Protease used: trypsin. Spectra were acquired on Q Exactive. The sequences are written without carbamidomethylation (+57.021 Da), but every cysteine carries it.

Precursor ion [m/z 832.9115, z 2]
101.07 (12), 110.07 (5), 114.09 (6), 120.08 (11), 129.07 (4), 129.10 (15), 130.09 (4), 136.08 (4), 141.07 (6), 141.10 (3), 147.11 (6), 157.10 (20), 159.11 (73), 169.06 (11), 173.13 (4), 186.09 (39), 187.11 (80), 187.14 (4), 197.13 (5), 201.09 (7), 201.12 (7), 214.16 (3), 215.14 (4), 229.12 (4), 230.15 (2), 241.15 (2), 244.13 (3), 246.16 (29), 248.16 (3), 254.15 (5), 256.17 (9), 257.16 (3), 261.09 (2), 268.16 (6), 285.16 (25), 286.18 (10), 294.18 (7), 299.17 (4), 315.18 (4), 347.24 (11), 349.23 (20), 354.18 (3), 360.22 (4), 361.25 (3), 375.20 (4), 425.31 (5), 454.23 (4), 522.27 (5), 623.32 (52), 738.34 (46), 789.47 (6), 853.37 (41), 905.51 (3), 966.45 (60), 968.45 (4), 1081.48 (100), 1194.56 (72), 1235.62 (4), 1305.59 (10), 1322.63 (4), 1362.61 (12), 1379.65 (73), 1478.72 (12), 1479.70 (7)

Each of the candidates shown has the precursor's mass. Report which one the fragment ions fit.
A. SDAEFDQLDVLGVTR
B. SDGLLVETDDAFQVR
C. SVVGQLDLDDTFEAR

Option C, SVVGQLDLDDTFEAR. Matched ions (b and y): 0 for A, 0 for B and 14 for C.

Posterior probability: 0.99
Labelled peaks: 246.16 is y2, 375.20 is y3, 522.27 is y4, 623.32 is y5, 738.34 is y6, 853.37 is y7, 966.45 is y8, 1081.48 is y9, 1194.56 is y10, 1322.63 is y11, 1379.65 is y12, 1478.72 is y13, 187.11 is b2, 286.18 is b3, 1305.59 is y11-NH3, 1362.61 is y12-NH3, 268.16 is b3-H2O, 454.23 is b5-NH3, 159.11 is a2, 129.10 is int(VG-CO), 157.10 is int(VG), 186.09 is int(GQ), 201.09 is int(EA), 201.12 is int(LD-CO), 229.12 is int(LD), 256.17 is int(VVG), 285.16 is int(VGQ), 299.17 is int(GQL), 120.08 is immonium F